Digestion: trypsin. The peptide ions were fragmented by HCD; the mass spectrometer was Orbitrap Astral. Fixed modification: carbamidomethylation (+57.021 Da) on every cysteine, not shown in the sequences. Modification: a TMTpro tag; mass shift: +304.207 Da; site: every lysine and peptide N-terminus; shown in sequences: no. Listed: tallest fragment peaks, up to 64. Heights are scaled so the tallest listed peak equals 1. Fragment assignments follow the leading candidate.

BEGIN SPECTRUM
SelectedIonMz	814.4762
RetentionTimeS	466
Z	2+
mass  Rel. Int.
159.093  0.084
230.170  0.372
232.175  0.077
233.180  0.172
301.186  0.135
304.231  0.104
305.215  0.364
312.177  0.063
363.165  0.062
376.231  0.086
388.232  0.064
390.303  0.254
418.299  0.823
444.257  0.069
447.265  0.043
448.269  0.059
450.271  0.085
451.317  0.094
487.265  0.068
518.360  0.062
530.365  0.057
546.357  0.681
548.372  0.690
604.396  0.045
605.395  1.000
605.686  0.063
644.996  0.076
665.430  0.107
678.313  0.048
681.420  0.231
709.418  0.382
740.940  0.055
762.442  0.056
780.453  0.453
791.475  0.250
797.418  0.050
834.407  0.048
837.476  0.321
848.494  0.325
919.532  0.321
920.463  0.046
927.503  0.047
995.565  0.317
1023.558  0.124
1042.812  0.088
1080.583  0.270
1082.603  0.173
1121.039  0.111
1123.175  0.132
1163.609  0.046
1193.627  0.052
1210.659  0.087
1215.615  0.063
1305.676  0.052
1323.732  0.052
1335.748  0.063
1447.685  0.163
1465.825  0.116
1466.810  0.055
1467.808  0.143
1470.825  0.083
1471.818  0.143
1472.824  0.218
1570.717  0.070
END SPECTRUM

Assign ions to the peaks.
  451.317 y1
  548.372 y2
  605.395 y3
  791.475 y4
  848.494 y5
  919.532 y6
  1082.603 y7
  1210.659 y8
  418.299 b1
  546.357 b2
  709.418 b3
  780.453 b4
  837.476 b5
  1023.558 b6
  1080.583 b7
  530.365 y2-H2O
  1193.627 y8-NH3
  762.442 b4-H2O
  390.303 a1
  518.360 a2
  681.420 a3
  995.565 a6
  363.165 internal-QYA
  159.093 Imm-W
  305.215 cleaved tag

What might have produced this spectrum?
LQYAGWGPK
Posterior probability: 99%

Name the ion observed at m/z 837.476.
The signal at m/z 837.476 corresponds to b5, namely the first 5 residues (LQYAG), charge 1+.

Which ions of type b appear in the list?
b1, b2, b3, b4, b5, b6 and b7.

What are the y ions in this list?
y1, y2, y3, y4, y5, y6, y7 and y8.